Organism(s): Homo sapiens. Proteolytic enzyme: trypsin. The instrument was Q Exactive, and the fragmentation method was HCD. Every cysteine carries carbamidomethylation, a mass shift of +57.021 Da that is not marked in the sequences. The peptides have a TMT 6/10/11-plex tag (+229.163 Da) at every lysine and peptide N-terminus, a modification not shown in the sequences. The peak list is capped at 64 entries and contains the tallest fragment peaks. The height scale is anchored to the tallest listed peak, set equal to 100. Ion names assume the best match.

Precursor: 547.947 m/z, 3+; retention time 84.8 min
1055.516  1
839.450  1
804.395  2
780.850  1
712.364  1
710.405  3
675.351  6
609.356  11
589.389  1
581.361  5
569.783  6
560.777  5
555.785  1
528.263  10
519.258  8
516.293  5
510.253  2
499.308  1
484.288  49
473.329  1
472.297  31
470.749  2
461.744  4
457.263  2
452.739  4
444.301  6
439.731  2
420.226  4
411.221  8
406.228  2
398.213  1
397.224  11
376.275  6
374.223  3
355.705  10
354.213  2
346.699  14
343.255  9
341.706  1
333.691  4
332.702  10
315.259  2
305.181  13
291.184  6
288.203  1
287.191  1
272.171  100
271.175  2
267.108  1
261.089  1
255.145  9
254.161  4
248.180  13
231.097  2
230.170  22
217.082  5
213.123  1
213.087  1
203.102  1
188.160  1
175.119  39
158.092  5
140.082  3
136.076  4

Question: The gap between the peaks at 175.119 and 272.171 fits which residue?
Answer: Difference 97.052, in line with proline (P) (residue mass 97.053).

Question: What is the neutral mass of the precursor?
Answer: 1640.819 Da, where the mass equals 3 times (m/z − 1.00728).

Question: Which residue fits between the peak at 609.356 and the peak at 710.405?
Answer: gap=101.049; residue=threonine (T); residue mass=101.048

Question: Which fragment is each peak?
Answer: 272.171 is y2; 175.119 is y1; 472.297 is b2; 230.170 is tag ion; 346.699 is b4-18^2; 305.181 is b3^2; 609.356 is b3; 355.705 is b4^2; 528.263 is b7^2; 255.145 is y2-17; 343.255 is b1; 411.221 is b5-18^2; 519.258 is b7-18^2; 569.783 is b8-18^2; 444.301 is a2; 158.092 is y1-17; 217.082 is TD internal; 581.361 is a3; 420.226 is b5^2; 461.744 is b6-18^2; 254.161 is y2-18; 710.405 is b4; 470.749 is b6^2; 231.097 is TE internal; 315.259 is a1; 203.102 is TE-28 internal; 839.450 is b5; 267.108 is EH internal; 1055.516 is b7; 213.087 is DP internal

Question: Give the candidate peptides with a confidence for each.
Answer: IEHTETDTVDPR
Match confidence: secure, 99%